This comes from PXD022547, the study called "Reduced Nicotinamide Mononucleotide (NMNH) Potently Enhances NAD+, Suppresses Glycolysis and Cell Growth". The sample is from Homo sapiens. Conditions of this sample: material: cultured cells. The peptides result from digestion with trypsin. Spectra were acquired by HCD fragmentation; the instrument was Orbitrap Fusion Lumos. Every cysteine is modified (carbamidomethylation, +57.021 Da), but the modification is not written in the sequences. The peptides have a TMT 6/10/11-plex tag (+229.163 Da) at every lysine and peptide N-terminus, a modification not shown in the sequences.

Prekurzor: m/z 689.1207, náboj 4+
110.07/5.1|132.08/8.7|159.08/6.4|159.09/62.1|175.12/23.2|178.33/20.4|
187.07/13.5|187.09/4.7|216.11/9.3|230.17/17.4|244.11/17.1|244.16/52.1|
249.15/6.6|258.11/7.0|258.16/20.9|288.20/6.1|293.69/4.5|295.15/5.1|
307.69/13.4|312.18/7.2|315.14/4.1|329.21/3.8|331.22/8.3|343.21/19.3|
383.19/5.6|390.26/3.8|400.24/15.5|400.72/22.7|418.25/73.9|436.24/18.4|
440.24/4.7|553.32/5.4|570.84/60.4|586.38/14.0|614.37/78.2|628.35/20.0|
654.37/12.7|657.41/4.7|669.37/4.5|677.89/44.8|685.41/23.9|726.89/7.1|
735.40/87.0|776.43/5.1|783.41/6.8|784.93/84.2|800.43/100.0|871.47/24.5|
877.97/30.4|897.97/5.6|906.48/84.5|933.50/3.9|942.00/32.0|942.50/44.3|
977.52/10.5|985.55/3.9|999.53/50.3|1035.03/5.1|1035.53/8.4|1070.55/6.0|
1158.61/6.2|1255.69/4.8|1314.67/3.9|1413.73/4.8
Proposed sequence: TSPVADAAGWVDVDKETLQHR, probability 0.99
Mods: only the fixed ones | Molecular formula: C115[13C]8H195N31[15N]2O38 | Monoisotopic mass: 2752.4550 Da | Mass error: -0.5 ppm | Explained intensity: 83% | Bond coverage: 19 of 20 | Source protein: Sulfide:quinone oxidoreductase, mitochondrial (SQOR, Q9Y6N5) | Protein's organism: Homo sapiens | Order taken from the database: P3-V4
Assignments:
110.07,Imm-H
159.08,internal AD-CO
159.09,Imm-W
175.12,y1
187.07,internal AD
216.11,internal GW-CO
230.17,cleaved tag
244.11,internal GW
258.11,internal ADA
295.15,y2-NH3
312.18,y2
315.14,internal AGW
331.22,b1
383.19,internal PVAD
390.26,a2
400.24,b2-H2O
418.25,b2
440.24,y3
553.32,y4
570.84,y7++
586.38,a4
614.37,b4
628.35,y8++
654.37,y5
657.41,a5
669.37,y9-NH3++
677.89,y9++
685.41,b5
726.89,y10-NH3++
735.40,y10++
783.41,y6
784.93,y11++
800.43,b6
871.47,b7
877.97,y12++
897.97,y13-NH3++
906.48,y13++
942.00,y14++
942.50,b8
977.52,y15++
999.53,b9
1035.03,y16++
1035.53,y16++ M+1
1070.55,y17++
1255.69,y8